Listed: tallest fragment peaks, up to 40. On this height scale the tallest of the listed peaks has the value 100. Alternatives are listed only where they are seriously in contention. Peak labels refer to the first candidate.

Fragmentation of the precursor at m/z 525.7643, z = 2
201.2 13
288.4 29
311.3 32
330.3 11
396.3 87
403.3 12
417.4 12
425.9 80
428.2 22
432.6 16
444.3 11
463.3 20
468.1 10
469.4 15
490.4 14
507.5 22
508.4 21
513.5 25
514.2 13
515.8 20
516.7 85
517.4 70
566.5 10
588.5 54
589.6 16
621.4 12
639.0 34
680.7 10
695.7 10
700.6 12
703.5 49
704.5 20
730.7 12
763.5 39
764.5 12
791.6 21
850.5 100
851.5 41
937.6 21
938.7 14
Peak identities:
y2 +LR 288.4
y3 +D 403.3
y5 +GQ 588.5
y6 +D 703.5
y7 +F 850.5
y7(2+) 425.9
y8 +S 937.6
y8(2+) 469.4
b2 +LS 201.2
b4 +FD 463.3
b7 +GQD 763.5
b3-H2O 330.3
p-H2O(2+) 516.7
y5 M+1 589.6
y6 M+1 704.5
b7 M+1 764.5
y7 M+1 851.5
y8 M+1 938.7
Ranked matches:
1) LSFDGQDLR	confident
Mods: none
Molecular formula: C45H71N13O16
Calculated mass: 1049.5142 Da
Precursor error: -0.1 ppm
Matched intensity: 56%
Bond coverage: 6 of 8
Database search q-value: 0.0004
Neutral mass: 1049.514 Da
Residues whose order the peaks leave open: G5-Q6, L8-R9

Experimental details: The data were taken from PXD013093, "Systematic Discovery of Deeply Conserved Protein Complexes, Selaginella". Derived from Selaginella moellendorffii. Conditions of this sample: run type: fraction series; material: green tissue; extract: native protein extract, size exclusion chromatography; fraction: SEC fraction 05. The proteins underwent trypsin digestion. The instrument in this experiment was Orbitrap Fusion Lumos. Low-resolution MS/MS; allow 0.5 m/z on fragment masses.